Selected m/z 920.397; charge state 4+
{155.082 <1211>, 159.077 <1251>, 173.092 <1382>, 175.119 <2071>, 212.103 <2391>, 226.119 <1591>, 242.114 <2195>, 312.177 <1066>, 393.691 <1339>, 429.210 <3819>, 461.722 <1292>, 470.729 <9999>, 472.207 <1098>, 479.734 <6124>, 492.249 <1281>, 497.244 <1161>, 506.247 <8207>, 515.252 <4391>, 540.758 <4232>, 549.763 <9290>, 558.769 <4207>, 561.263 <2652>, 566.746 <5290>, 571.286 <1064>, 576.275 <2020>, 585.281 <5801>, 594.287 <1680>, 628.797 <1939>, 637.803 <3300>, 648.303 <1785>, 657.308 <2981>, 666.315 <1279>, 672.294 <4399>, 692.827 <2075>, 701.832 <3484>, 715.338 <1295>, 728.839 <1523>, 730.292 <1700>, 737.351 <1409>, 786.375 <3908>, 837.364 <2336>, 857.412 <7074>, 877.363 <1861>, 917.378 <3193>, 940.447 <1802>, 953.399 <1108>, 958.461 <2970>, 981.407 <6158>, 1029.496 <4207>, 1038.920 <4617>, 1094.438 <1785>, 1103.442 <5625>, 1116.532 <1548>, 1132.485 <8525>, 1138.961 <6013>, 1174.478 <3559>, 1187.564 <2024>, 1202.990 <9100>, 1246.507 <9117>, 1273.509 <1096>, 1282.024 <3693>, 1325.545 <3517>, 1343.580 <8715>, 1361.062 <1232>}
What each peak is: 155.08 [internal PG], 159.08 [internal AS], 173.09 [internal AT], 175.12 [y1], 212.10 [internal PN], 226.12 [internal PGA], 312.18 [y2], 393.69 [b8++], 429.21 [b9++], 470.73 [b10-H2O++], 472.21 [y3], 479.73 [b10++], 506.25 [b11-H2O++], 515.25 [b11++], 549.76 [b12-H2O++], 558.77 [b12++], 561.26 [b5], 566.75 [y9++], 585.28 [b13-H2O++], 594.29 [b13++], 628.80 [b14-H2O++], 637.80 [b14++], 657.31 [b15-H2O++], 666.32 [b15++], 672.29 [y11++], 692.83 [b16-H2O++], 701.83 [b16++], 715.34 [b7], 728.84 [y12++], 730.29 [y5], 737.35 [b17++], 786.38 [b8], 837.36 [y14++], 857.41 [b9], 877.36 [y6], 917.38 [y15++], 940.45 [b10-H2O], 958.46 [b10], 981.41 [y17++], 1029.50 [b11], 1038.92 [y18++], 1094.44 [y19-H2O++], 1103.44 [y19++], 1116.53 [b12], 1132.49 [y9], 1138.96 [y20++], 1174.48 [y21++], 1187.56 [b13], 1202.99 [y22++], 1273.51 [y24-NH3++], 1282.02 [y24++], 1325.55 [y25++], 1343.58 [y11], 1361.06 [y26++]
Leading candidate: SSERTPGAATASASGAAEDGAC[+57.0215]GC[+57.0215]LPNPGTFEEC[+57.0215]HR
P(correct): 99%
Modifications: carbamidomethylation on C22, carbamidomethylation on C24 and carbamidomethylation on C34 | Calculated monoisotopic mass: 3677.5529 Da | Cleavages seen: 24 of 35 | Precursor neutral mass: 3677.559 Da | Residues the ladder does not order: S1-T5, P6-G7, G20-A21, G23-C24, P26-N27, P28-T30

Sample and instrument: Biological source: Homo sapiens. Conditions of this sample: strain: K562; material: nuclear fraction; extract: total protein; method: nanoLC-MS/MS Q Exactive Plus, data-dependent. For digestion, trypsin was used. Precursors were fragmented using HCD.